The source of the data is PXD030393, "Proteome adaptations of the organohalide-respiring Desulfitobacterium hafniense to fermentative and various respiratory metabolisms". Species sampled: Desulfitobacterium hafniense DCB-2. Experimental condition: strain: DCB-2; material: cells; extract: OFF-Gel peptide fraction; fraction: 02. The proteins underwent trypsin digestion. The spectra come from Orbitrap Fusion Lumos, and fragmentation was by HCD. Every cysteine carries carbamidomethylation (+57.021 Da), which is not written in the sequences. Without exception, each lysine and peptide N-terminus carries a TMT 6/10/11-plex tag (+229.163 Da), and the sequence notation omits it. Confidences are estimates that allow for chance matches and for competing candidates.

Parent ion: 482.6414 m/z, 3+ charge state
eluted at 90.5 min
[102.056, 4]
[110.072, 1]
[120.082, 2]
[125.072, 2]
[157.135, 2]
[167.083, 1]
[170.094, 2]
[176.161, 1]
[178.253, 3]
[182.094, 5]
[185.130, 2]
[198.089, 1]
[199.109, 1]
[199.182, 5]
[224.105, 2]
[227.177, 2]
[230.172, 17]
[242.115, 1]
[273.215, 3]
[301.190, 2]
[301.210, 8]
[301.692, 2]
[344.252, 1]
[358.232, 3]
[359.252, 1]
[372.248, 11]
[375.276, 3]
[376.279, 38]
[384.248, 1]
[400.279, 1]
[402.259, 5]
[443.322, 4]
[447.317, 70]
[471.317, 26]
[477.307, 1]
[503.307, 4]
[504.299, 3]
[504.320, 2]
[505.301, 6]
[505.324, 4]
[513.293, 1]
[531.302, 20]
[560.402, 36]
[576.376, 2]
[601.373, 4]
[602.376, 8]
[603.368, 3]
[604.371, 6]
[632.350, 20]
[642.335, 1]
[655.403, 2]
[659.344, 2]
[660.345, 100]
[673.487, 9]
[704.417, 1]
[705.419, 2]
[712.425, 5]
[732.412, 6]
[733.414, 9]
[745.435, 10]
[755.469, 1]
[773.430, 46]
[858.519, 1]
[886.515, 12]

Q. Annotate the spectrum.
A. 102.056 is immonium E | 157.135 is internal LA-CO | 185.130 is internal LA | 199.182 is internal IL-CO | 227.177 is internal IL | 230.172 is tag ion | 273.215 is a1 | 301.210 is b1 | 359.252 is y1-NH3 | 376.279 is y1 | 384.248 is b2-H2O | 402.259 is b2 | 447.317 is y2 | 503.307 is a3 | 513.293 is b3-H2O | 531.302 is b3 | 560.402 is y3 | 632.350 is a4 | 642.335 is b4-H2O | 660.345 is b4 | 673.487 is y4 | 745.435 is a5 | 773.430 is b5 | 858.519 is a6 | 886.515 is b6

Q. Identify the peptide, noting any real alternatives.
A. ATEEILLAK
How sure: 0.99

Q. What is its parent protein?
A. Putative cell wall binding repeat 2-containing protein (Dhaf_2155, B8FS51), residues 108 to 116.

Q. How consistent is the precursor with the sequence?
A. Theoretical m/z = 482.6375, thus error = +8.1 ppm.

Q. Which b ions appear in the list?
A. b1, b2, b3, b4, b5 and b6.